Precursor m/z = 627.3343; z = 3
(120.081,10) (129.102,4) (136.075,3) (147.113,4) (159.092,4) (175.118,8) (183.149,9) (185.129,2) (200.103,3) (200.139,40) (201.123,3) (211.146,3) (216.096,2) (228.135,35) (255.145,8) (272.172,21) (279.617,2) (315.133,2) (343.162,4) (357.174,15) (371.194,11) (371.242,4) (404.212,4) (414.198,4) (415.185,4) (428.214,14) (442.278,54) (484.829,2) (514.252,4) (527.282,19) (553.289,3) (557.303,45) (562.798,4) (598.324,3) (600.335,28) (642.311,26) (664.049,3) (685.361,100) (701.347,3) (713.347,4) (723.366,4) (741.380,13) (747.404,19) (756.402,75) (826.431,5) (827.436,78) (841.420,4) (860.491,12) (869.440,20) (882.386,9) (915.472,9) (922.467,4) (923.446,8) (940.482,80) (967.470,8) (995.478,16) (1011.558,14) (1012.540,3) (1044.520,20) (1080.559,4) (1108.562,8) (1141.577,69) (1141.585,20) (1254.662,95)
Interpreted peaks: 175.118 = y1 +R | 272.172 = y2 +P | 371.242 = y3 +V | 442.278 = y4 +A | 557.303 = y5 +N[Deamidated] | 685.361 = y7 +GA | 756.402 = y8 +A | 827.436 = y9 +A | 1011.558 = y11 +AL | 228.135 = b2 +NL | 357.174 = b3 +E | 428.214 = b4 +A | 527.282 = b5 +V | 642.311 = b6 +D | 741.380 = b7 +V | 869.440 = b8 +Q | 940.482 = b9 +A | 255.145 = y2-17 | 723.366 = b7-18 | 922.467 = b9-18 | 923.446 = b9-17 | 200.139 = a2 | 185.129 = int. AL | 200.103 = int. QA | 315.133 = int. AGAN[Deamidated] | 343.162 = int. DVQ | 414.198 = int. DVQA | 415.185 = int. EAVD
Candidate peptides:
1) NLEAVDVQALAAGAN[Deamidated]AVPR	firm
Mods: deamidation on N15 | Calculated mass: 1878.9799 Da | Precursor error: +0.6 ppm | Explained intensity: 63% | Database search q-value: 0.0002 | Order not fixed by the main ion series: N1-L2, G13-A14

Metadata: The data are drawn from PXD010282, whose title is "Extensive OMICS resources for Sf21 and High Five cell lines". The study covers Spodoptera frugiperda and Trichoplusia ni. Recorded for this sample: strain: High Five; material: cells; extract: tryptic peptides, high pH reversed-phase prefractionated; method: MaxQuant Andromeda peak list, HCD FTMS. Protease: trypsin. Note that fragments of known charge are reported as if singly charged.